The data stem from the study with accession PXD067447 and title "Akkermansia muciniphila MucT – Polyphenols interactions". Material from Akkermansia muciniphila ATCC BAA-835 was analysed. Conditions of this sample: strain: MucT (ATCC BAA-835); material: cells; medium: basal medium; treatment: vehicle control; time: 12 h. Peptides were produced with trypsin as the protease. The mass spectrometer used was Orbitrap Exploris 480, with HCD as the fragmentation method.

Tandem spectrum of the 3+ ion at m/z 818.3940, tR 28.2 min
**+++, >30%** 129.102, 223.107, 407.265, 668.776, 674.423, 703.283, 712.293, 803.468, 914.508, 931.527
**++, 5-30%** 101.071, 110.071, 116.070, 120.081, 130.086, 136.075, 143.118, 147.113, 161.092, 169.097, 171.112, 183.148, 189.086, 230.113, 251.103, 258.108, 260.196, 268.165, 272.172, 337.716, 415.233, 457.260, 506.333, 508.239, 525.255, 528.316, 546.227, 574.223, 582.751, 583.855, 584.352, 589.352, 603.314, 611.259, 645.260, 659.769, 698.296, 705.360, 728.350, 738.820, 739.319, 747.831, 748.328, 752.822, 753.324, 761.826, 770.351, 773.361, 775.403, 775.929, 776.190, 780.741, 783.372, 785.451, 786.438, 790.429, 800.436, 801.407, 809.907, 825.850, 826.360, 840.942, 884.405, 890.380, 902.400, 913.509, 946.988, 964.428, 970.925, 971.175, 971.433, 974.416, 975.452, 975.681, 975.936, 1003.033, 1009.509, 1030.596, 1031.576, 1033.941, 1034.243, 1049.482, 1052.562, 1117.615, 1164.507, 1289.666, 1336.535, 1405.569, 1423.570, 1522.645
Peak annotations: 147.113 [y1 +K]; 260.196 [y2 +L]; 407.265 [y3 +F]; 506.333 [y4 +V]; 674.423 [y6 +PA]; 337.716 [y6(2+)]; 803.468 [y7 +E]; 931.527 [y8 +Q]; 1030.596 [y9 +V]; 1117.615 [y10 +S]; 1289.666 [y12 +GD]; 251.103 [b2 +SY]; 574.223 [b5 +ADH]; 645.260 [b6 +A]; 773.361 [b7 +K]; 902.400 [b8 +E]; 1049.482 [b9 +F]; 1164.507 [b10 +D]; 582.751 [b10(2+)]; 611.259 [b11(2+) +G]; 1336.535 [b12 +D]; 668.776 [b12(2+)]; 1423.570 [b13 +S]; 712.293 [b13(2+)]; 1522.645 [b14 +V]; 761.826 [b14(2+)]; 825.850 [b15(2+) +Q]; 890.380 [b16(2+) +E]; 974.416 [b18(2+) +PA]; 129.102 [y1-H2O]; 130.086 [y1-NH3]; 785.451 [y7-H2O]; 786.438 [y7-NH3]; 913.509 [y8-H2O]; 914.508 [y8-NH3]; 457.260 [y8-H2O(2+)]; 884.405 [b8-H2O]; 659.769 [b12-H2O(2+)]; 1405.569 [b13-H2O]; 703.283 [b13-H2O(2+)]; 752.822 [b14-H2O(2+)]; 753.324 [b14-NH3(2+)]; 223.107 [a2]; 546.227 [a5]; 143.118 [AV-CO internal]; 169.097 [PA internal]; 171.112 [AV internal]; 230.113 [QE-CO internal]; 258.108 [QE internal]; 268.165 [PAV internal]; 415.233 [PAVF internal]; 528.316 [PAVFL internal]; 101.071 [immonium Q]; 110.071 [immonium H]; 120.081 [immonium F]; 136.075 [immonium Y]
Best candidate: SYADHAKEFDGDSVQEPAVFLK
P(correct): 99%
Chemical formula: C110H161N27O37 | Monoisotopic mass: 2452.1547 Da | Precursor error: +2.2 ppm | Intensity explained: 69% | Backbone bonds with an ion: 17 of 21 | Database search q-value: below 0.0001 | Taxon: Akkermansia muciniphila | Precursor neutral mass: 2452.160 Da